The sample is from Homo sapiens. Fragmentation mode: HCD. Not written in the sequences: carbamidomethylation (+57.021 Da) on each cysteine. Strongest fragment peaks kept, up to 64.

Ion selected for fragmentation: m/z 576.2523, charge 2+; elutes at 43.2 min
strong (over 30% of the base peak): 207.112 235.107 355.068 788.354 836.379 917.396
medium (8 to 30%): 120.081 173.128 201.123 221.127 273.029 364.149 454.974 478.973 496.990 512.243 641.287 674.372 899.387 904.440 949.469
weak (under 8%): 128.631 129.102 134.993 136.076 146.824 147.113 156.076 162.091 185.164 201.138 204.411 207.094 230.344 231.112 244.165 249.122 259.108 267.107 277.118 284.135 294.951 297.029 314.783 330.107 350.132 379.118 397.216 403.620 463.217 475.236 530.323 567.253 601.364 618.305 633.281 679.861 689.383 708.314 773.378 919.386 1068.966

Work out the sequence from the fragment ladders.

The 2+ precursor at m/z 576.2523 corresponds to a neutral mass of 1150.490 Da.

With water plus a proton (19.018) as the starting point, the y ladder from the C-terminus reads:
y1 156.076: +137.058 = H
y2 284.135: +128.059 = Q
y3 397.216: +113.081 = L/I
y4 512.243: +115.027 = D
y5 641.287: +129.044 = E
y6 788.354: +147.067 = F
y7 917.396: +129.042 = E
From the final y ion to the full peptide (MH+): 234.10 = a gap, perhaps A + Y, or F + S, or H + P

b series, read from the N-terminus, beginning at a proton (1.007):
b2 235.107: +234.100 = a gap, perhaps A + Y, or F + S, or H + P
b3 364.149: +129.042 = E

Putting the steps together: <234.100>EFEDLQH. This is not a full sequence. Leu and Ile weigh the same, so both are written L.

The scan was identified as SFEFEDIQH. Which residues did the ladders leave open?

234.100: SF, 234.100 by calculation
Calculated mass 1150.493 Da; observed 1150.490 Da.

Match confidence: 99%
Explained peaks: 120.081 is F immonium, 156.076 is y(1), 207.112 is a(2), 235.107 is b(2), 249.122 is internal FE-CO, 259.108 is internal FE-H2O, 267.107 is y(2)-NH3, 277.118 is internal FE, 284.135 is y(2), 364.149 is b(3), 397.216 is y(3), 512.243 is y(4), 641.287 is y(5), 788.354 is y(6), 899.387 is y(7)-H2O, 917.396 is y(7)